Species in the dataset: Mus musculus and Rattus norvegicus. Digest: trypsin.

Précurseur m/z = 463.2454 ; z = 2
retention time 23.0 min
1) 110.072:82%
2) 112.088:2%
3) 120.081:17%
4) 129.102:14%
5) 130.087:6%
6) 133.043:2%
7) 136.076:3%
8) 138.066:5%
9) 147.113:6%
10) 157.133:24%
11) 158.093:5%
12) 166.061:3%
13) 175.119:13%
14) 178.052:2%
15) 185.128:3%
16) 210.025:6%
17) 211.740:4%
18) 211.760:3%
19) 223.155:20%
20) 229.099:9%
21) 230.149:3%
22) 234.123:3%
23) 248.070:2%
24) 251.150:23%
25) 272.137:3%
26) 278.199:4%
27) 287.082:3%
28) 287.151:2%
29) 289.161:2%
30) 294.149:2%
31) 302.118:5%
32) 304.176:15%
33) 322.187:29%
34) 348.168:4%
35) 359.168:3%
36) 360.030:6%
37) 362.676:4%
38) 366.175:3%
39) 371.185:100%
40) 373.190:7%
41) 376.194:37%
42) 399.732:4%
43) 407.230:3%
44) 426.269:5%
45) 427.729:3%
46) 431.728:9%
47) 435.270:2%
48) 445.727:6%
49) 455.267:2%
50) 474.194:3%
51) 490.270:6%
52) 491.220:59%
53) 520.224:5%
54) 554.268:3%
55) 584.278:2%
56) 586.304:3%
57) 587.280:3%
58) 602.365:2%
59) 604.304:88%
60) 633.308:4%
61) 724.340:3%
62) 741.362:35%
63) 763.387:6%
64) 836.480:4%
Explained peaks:
175.119 → y1
289.161 → y2
376.194 → y3
491.220 → y4
604.304 → y5
741.362 → y6
371.185 → y6 2+
427.729 → y7 2+
185.128 → b2
322.187 → b3
435.270 → b4
158.093 → y1-NH3
272.137 → y2-NH3
359.168 → y3-NH3
474.194 → y4-NH3
587.280 → y5-NH3
724.340 → y6-NH3
362.676 → y6-NH3 2+
304.176 → b3-H2O
157.133 → a2
223.155 → internal LH-CO
251.150 → internal LH
366.175 → internal HLD
110.072 → immonium H
112.088 → immonium R-NH3
Proposed peptides: {"ALHLDSNR": "99%"}
PTMs: none
Chemical formula: C38H64N14O13
Calculated mass: 924.4777 Da
Error: -1.6 ppm
Matched intensity: 76%
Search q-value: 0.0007
Observed mass: 924.476 Da
Stretches of unproven order: none